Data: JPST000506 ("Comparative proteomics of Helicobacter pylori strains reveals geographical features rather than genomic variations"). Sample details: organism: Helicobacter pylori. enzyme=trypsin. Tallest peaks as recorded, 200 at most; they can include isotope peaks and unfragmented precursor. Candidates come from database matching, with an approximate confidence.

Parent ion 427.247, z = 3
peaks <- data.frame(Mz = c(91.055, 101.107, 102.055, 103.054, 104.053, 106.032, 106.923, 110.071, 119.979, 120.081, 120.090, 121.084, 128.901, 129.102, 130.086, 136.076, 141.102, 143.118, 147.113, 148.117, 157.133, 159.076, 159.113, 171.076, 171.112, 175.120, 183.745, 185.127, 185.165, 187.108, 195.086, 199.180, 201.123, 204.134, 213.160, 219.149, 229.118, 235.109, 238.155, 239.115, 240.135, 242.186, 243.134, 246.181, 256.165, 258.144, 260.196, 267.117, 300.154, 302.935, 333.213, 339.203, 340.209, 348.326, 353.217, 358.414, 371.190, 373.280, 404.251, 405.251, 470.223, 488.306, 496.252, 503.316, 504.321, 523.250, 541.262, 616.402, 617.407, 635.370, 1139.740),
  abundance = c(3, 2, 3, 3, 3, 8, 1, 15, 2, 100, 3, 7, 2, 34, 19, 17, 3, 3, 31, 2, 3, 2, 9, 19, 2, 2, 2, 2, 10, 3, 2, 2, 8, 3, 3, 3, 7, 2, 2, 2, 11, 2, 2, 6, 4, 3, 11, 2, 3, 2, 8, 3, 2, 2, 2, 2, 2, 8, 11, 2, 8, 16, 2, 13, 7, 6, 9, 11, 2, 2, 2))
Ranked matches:
1. YASVGSVIVASVK (0.99)
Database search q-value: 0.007
Protein match: Large ribosomal subunit protein uL14 (rplN, P56039)
Organism: Helicobacter pylori
Residues whose order the peaks leave open: Y1-A2, S3-V7
Ions assigned: 147.11 -> y1; 246.18 -> y2; 333.21 -> y3; 404.25 -> y4; 503.32 -> y5; 616.40 -> y6; 235.11 -> b2; 129.10 -> y1-H2O; 130.09 -> y1-NH3; 240.14 -> internal ASV-H2O; 258.14 -> internal ASV; 101.11 -> immonium K; 136.08 -> immonium Y; 148.12 -> y1 M+1; 405.25 -> y4 M+1; 504.32 -> y5 M+1; 617.41 -> y6 M+1